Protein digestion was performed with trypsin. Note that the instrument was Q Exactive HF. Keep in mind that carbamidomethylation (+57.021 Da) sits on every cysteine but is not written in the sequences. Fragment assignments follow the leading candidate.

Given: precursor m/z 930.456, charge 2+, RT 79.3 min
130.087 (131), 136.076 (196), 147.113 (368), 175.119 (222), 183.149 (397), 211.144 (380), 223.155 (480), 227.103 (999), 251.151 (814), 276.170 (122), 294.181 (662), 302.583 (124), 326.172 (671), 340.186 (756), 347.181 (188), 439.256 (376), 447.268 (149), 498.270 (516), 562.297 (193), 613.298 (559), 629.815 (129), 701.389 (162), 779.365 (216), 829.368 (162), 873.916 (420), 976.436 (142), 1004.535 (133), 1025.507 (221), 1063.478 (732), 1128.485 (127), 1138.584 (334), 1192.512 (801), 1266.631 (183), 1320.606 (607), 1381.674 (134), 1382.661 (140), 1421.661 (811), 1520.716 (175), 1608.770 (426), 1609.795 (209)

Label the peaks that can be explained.
m/z 130.087: y1-NH3
m/z 147.113: y1
m/z 183.149: a2
m/z 211.144: b2
m/z 227.103: internal PE
m/z 276.170: y2-H2O
m/z 294.181: y2
m/z 326.172: internal PEV
m/z 340.186: b3
m/z 439.256: b4
m/z 498.270: y4
m/z 613.298: y5
m/z 829.368: y7
m/z 873.916: y15^2+
m/z 976.436: y8
m/z 1063.478: y9
m/z 1192.512: y10
m/z 1320.606: y11
m/z 1421.661: y12
m/z 1520.716: y13

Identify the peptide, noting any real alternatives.
LPEVTKESFTDDGFFK - 0.99